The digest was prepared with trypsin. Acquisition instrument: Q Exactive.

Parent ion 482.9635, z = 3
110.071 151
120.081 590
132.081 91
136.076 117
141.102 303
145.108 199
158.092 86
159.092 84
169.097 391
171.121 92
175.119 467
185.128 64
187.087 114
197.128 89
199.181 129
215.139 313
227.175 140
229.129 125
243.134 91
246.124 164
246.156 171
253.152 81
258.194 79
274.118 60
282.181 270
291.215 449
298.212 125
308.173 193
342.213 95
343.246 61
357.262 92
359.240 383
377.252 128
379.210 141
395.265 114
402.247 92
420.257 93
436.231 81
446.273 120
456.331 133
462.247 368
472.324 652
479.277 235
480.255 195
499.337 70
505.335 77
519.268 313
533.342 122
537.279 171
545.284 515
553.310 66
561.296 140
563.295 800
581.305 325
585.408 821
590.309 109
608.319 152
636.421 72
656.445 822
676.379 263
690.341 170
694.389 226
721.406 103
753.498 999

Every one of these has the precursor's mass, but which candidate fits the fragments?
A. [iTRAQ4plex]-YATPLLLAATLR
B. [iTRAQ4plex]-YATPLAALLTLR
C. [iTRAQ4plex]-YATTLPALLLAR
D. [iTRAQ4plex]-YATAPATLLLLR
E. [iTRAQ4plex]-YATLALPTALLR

(C)
Matching the b and y ions to the spectrum gives 4 for A, 4 for B, 13 for C, 4 for D and 5 for E.

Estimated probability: 99%
Ion assignments:
753.498  y7+
656.445  y6+
585.408  y5+
563.295  b4-H2O+
472.324  y4+
175.119  y1+
169.097  internal PA
359.240  y3+
462.247  b3-H2O+
581.305  b4+
215.139  internal TL
141.102  internal PA-CO
282.181  internal LPA
676.379  b5-H2O+
694.389  b5+
145.108  intact tag
480.255  b3+
308.173  b1+
246.156  y2+
379.210  b2+
227.175  internal LL
199.181  internal LL-CO
377.252  y7++
229.129  y2-NH3+
298.212  internal ALL
136.076  imm. Y
395.265  internal LPAL
342.213  y3-NH3+
197.128  internal TL-H2O
158.092  y1-NH3+
553.310  a4+
185.128  internal AL